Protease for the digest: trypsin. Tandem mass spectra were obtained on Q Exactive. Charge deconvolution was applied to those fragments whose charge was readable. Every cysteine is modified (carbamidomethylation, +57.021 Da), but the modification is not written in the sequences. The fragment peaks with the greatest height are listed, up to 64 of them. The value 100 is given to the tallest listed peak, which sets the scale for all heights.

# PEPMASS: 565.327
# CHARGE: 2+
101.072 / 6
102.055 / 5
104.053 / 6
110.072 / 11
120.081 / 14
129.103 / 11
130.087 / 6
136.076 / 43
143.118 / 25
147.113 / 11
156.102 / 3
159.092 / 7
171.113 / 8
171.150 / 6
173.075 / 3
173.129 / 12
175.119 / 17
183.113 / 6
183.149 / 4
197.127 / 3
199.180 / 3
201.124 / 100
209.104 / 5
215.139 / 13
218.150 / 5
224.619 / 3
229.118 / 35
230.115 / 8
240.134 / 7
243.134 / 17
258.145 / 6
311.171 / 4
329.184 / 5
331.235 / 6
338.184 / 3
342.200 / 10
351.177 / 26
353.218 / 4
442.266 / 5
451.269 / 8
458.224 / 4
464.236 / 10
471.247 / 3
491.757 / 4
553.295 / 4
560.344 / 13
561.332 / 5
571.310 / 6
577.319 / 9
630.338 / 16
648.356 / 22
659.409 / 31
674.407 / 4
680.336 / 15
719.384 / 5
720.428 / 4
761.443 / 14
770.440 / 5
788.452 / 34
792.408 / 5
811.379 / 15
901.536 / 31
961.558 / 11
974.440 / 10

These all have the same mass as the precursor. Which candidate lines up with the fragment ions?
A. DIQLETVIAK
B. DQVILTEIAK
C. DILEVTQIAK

C = DILEVTQIAK. A count of matched b and y ions gives 6 for A, 5 for B and 11 for C.

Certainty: 0.99
Fragment matches:
y1	147.113
y2	218.150
y3	331.235
y5	560.344
y6	659.409
y7	788.452
y8	901.536
y8^2	451.269
b2	229.118
b3	342.200
b4	471.247
y1-H2O	129.103
y1-NH3	130.087
y4-NH3	442.266
y7-H2O	770.440
a2	201.124
int. VTQ-H2O	311.171
int. VTQ	329.184
int. EVTQ	458.224
immonium Q	101.072
immonium E	102.055